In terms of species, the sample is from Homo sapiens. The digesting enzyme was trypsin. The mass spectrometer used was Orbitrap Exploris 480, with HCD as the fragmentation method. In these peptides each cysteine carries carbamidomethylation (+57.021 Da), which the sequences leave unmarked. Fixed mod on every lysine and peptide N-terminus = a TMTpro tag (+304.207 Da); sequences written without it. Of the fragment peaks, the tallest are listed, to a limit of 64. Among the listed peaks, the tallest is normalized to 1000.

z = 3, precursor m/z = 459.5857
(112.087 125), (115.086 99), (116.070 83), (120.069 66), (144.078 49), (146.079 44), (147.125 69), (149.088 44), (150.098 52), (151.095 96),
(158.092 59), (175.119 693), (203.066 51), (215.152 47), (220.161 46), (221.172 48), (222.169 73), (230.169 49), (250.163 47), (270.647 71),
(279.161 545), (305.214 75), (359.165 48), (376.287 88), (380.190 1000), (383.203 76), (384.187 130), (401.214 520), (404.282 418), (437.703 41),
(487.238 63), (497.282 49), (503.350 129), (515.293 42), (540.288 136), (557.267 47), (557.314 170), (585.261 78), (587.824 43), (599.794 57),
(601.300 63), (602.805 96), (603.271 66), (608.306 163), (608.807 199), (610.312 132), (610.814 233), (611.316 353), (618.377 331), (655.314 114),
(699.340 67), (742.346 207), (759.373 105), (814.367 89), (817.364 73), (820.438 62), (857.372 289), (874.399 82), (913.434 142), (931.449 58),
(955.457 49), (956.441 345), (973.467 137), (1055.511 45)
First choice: VVDSDRPER [confident]
PTMs: only the fixed ones; Error: -2.0 ppm; Intensity explained: 67%; Cleavages seen: 6 of 8; Source protein: Cadherin-13 (CDH13, P55290); Protein positions: 162-170; Taxon: Homo sapiens; Neutral mass: 1375.735 Da
Peak annotations:
- y(1), 175.119
- y(3), 401.214
- y(4), 557.314
- y(4)^2, 279.161
- y(6), 759.373
- y(6)^2, 380.190
- y(7), 874.399
- y(7)^2, 437.703
- y(8), 973.467
- y(8)^2, 487.238
- b(1), 404.282
- b(2), 503.350
- b(3), 618.377
- b(5), 820.438
- y(1)-17, 158.092
- y(3)-18, 383.203
- y(3)-17, 384.187
- y(4)-17, 540.288
- y(4)-17^2, 270.647
- y(5)-17, 655.314
- y(6)-17, 742.346
- y(7)-17, 857.372
- y(8)-18, 955.457
- y(8)-17, 956.441
- a(1), 376.287
- int DS, 203.066
- int SDR, 359.165
- immonium R-17, 112.087
- intact tag, 305.214